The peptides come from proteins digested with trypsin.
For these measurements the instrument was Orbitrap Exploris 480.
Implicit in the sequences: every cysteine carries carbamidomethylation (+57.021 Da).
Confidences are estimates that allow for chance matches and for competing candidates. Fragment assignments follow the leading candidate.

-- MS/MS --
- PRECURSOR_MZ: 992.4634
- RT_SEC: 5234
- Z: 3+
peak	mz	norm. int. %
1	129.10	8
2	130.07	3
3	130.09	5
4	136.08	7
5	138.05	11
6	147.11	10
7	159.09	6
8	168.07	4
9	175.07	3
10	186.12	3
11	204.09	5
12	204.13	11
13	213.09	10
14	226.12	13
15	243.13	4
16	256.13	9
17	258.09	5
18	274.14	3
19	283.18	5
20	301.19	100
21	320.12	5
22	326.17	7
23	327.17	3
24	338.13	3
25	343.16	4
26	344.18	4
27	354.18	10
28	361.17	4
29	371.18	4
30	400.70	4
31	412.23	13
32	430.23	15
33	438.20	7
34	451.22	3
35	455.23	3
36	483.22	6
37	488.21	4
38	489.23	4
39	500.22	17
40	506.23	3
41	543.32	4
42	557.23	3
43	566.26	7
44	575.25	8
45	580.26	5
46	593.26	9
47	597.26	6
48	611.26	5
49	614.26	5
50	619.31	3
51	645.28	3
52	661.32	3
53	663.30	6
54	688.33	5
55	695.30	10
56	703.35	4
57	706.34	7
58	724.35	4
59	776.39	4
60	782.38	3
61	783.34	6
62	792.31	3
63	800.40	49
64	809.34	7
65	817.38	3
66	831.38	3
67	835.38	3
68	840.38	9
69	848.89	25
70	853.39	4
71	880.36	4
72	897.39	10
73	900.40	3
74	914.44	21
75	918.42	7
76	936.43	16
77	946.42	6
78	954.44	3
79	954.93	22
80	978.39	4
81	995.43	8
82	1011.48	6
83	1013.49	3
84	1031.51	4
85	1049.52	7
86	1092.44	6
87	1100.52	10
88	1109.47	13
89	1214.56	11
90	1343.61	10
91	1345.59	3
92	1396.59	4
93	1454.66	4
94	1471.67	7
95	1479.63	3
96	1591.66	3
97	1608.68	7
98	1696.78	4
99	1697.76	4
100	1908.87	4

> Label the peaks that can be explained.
{"129.10": "y1-H2O", "130.09": "y1-NH3", "136.08": "imm(Y)", "147.11": "y1", "159.09": "imm(W)", "175.07": "b2", "186.12": "y2-H2O", "204.13": "y2", "213.09": "int. PD", "226.12": "int. PQ", "243.13": "int. LE", "256.13": "b3-H2O", "274.14": "b3", "283.18": "y3-H2O", "301.19": "y3", "320.12": "int. SSY-H2O", "326.17": "int. IPD", "338.13": "int. SSY", "343.16": "b4-H2O", "344.18": "int. LET", "354.18": "int. PQQ", "361.17": "b4", "371.18": "int. PCL", "400.70": "y7++", "430.23": "y4", "438.20": "int. PDPQ", "451.22": "int. SSYL", "483.22": "int. PQQE", "500.22": "int. PCLE", "543.32": "y5", "566.26": "int. PDPQQ", "593.26": "b6-H2O", "597.26": "int. PQQEN", "611.26": "b6", "663.30": "y11-H2O++", "695.30": "int. PDPQQE", "703.35": "y6", "706.34": "b7-H2O", "724.35": "b7", "783.34": "int. PQQENW", "800.40": "y7", "835.38": "b8-H2O", "840.38": "y14-NH3++", "848.89": "y14++", "853.39": "b8", "914.44": "y8", "936.43": "b9-H2O", "946.42": "y16-NH3++", "954.44": "b9", "954.93": "y16++", "1011.48": "y17++", "1049.52": "b10-H2O", "1100.52": "y9", "1214.56": "y10", "1343.61": "y11", "1471.67": "y12", "1696.78": "y14", "1908.87": "y16"}

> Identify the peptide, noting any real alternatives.
SSVSSYLETIPDPQQENWNPCLEPGK - 98%